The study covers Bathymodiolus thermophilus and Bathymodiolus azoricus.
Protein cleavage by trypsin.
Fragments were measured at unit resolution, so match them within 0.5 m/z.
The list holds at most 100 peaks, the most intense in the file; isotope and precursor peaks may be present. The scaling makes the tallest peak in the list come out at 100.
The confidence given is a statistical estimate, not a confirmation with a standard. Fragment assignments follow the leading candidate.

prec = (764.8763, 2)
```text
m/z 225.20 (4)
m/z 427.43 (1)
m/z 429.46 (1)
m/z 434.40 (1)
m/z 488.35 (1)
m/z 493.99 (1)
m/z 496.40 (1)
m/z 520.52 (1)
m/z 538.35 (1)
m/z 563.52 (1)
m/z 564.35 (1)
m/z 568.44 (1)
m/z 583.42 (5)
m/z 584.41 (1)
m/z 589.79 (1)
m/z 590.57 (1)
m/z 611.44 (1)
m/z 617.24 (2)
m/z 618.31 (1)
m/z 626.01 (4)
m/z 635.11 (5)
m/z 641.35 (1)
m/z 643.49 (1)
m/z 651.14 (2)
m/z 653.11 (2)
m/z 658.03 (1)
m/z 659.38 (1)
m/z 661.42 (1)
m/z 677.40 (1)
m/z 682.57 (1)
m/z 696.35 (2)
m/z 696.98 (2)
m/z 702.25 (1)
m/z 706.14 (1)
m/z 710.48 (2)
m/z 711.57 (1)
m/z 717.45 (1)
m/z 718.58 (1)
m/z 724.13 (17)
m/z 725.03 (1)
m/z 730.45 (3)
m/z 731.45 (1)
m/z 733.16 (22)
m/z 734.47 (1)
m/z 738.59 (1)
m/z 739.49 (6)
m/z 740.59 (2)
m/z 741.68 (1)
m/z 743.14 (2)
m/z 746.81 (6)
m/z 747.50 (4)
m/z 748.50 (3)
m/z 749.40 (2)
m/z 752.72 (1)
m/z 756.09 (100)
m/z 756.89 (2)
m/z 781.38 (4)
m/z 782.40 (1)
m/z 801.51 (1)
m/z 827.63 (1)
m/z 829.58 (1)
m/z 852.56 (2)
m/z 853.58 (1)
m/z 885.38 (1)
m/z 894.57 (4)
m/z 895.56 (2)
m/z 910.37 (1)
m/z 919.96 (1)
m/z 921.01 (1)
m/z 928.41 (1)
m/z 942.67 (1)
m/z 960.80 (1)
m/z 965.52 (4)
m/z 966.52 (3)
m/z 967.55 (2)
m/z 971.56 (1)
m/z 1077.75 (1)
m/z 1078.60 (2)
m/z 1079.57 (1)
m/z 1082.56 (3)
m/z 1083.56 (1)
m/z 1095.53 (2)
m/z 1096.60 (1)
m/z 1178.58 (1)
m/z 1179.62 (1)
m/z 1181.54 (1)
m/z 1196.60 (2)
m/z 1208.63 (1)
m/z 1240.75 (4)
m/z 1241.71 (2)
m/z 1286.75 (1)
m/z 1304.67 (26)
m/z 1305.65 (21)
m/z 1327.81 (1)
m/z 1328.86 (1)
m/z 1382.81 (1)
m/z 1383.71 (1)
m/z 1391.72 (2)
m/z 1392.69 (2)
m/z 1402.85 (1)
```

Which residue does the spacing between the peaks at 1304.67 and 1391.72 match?
Difference 87.05, in line with serine (S) (residue mass 87.03).

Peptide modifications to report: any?
Yes, namely oxidation on M9.

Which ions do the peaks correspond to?
781.38  y6
894.57  y7
965.52  y8
1078.60  y9
1304.67  y11
653.11  y11^2+
1391.72  y12
225.20  b2
966.52  b9
617.24  b6-H2O
730.45  b7-H2O
756.09  p-H2O^2+
731.45  b7-H2O iso1
782.40  y6 iso1
895.56  y7 iso1
967.55  b9 iso1
1079.57  y9 iso1
1305.65  y11 iso1
1392.69  y12 iso1

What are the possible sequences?
HSPELAIAM[+15.9949]ETWK
Chance of being right: 0.99

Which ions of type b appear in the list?
b2 and b9.